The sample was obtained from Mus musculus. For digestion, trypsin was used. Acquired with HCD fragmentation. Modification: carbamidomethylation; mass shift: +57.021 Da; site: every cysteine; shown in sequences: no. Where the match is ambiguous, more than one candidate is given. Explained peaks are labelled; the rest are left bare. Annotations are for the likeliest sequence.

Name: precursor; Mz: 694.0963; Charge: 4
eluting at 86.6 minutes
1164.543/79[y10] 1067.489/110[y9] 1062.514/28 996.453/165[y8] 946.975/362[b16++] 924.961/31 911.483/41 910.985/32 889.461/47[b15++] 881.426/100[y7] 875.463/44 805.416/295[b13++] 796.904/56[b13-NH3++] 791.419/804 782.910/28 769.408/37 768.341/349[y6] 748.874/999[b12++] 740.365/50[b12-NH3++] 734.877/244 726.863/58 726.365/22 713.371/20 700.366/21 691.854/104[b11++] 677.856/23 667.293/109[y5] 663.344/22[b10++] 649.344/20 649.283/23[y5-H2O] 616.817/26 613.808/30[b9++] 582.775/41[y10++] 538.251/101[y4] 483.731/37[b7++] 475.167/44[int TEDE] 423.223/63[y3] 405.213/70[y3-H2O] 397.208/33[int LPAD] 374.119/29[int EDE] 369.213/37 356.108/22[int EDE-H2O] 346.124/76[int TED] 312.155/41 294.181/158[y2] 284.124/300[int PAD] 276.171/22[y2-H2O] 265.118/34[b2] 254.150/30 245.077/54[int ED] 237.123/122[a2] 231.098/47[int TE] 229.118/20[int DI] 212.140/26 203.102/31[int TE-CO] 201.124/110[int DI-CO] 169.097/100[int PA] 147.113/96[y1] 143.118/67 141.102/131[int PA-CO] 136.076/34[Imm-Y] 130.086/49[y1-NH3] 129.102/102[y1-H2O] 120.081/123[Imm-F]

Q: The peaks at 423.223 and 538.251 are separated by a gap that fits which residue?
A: The observed gap, 115.028, agrees with the residue mass of aspartate (D), 115.027.

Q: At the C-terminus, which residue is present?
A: K, lysine.

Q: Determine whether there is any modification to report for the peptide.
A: Negative.

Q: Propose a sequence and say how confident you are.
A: TYTQRCRLFVGNLPADITEDEFK [confident, 99%]

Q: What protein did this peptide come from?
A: Splicing factor, proline- and glutamine-rich (Sfpq, Q8VIJ6), residues 284 to 306.

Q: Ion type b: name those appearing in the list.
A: b2, b7, b9, b10, b11, b12, b13, b15 and b16.

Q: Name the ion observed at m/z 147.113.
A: m/z 147.113 is assigned as y1, that is, the last residue (K), charge 1+.

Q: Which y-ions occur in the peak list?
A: y1, y2, y3, y4, y5, y6, y7, y8, y9 and y10.